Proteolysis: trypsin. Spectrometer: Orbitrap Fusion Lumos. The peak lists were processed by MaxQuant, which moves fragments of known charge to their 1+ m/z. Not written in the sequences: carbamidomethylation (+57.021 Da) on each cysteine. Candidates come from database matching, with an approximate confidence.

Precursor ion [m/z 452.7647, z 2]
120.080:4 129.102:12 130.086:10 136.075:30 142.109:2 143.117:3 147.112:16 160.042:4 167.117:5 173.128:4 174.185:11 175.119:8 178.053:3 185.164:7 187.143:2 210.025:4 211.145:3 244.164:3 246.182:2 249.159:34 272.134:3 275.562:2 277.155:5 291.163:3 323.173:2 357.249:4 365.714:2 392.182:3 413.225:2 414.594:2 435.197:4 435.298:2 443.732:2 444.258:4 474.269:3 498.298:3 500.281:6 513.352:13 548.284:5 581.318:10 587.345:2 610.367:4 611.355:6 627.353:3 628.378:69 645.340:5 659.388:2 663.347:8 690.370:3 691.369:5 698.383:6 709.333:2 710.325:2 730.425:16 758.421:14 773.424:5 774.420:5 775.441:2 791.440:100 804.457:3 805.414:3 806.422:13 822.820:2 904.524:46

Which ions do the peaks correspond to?
y1: 147.112
y3: 357.249
y4: 513.352
y5: 628.378
y6: 791.440
b2: 277.155
b3: 392.182
b4: 548.284
b5: 645.340
b5 2+: 323.173
b6: 758.421
y1-H2O: 129.102
y1-NH3: 130.086
y5-H2O: 610.367
y5-NH3: 611.355
y6-H2O: 773.424
y6-NH3: 774.420
a2: 249.159
a6: 730.425
precursor-NH3 2+: 444.258
precursor: 904.524
int PL: 211.145
int DR: 272.134
int YDR: 435.197
imm Y: 136.075

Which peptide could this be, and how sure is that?
LYDRPLK [99%]

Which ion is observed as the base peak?
m/z 791.440, ion y6, the last 6 residues (YDRPLK), charge 1+.

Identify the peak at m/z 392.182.
m/z 392.182 = b3; the first 3 residues (LYD), charge 1+.

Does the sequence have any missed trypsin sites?
No, none.